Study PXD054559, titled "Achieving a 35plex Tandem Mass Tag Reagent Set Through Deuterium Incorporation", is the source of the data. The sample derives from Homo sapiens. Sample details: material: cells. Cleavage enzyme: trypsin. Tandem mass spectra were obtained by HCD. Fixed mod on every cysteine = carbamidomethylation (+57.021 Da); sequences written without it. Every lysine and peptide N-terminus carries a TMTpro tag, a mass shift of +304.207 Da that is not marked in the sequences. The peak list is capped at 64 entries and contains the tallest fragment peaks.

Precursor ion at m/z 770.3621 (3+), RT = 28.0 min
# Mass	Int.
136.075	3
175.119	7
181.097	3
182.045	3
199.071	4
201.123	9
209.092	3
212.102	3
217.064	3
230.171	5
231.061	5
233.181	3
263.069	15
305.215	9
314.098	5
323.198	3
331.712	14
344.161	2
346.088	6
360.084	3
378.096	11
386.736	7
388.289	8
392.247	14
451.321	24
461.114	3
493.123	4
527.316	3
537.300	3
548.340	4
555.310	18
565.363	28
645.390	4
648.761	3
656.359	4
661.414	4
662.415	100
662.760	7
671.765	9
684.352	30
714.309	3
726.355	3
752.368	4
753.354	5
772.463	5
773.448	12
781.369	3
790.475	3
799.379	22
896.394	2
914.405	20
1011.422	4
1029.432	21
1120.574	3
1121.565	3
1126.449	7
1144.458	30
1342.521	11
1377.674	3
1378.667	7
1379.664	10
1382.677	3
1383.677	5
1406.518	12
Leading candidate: SYEDDDDM(+15.99)DLQPNK (99%)
Calculated monoisotopic mass: 2308.0662 Da
Precursor mass error: -0.8 ppm
Explained intensity: 78%
Backbone bonds with an ion: 12 of 13
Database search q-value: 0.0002
Order not fixed by the main ion series: M8-D9
Peak labels:
  136.075 immonium Y
  212.102 int. PN
  231.061 int. DD
  263.069 int. DM(+15.99)
  305.215 cleaved tag
  323.198 y3-NH3^2
  331.712 y3^2
  346.088 int. DDD
  378.096 int. DDM(+15.99)
  392.247 b1
  451.321 y1
  461.114 int. DDDD
  493.123 int. DDDM(+15.99)
  527.316 a2
  537.300 b2-H2O
  548.340 y2-NH3
  555.310 b2
  565.363 y2
  645.390 y3-NH3
  656.359 a3
  662.415 y3
  684.352 b3
  772.463 y4-H2O
  773.448 y4-NH3
  781.369 b4-H2O
  790.475 y4
  799.379 b4
  896.394 b5-H2O
  914.405 b5
  1011.422 b6-H2O
  1029.432 b6
  1126.449 b7-H2O
  1144.458 b7
  1342.521 b9-CH4SO
  1377.674 y9-H2O
  1406.518 b9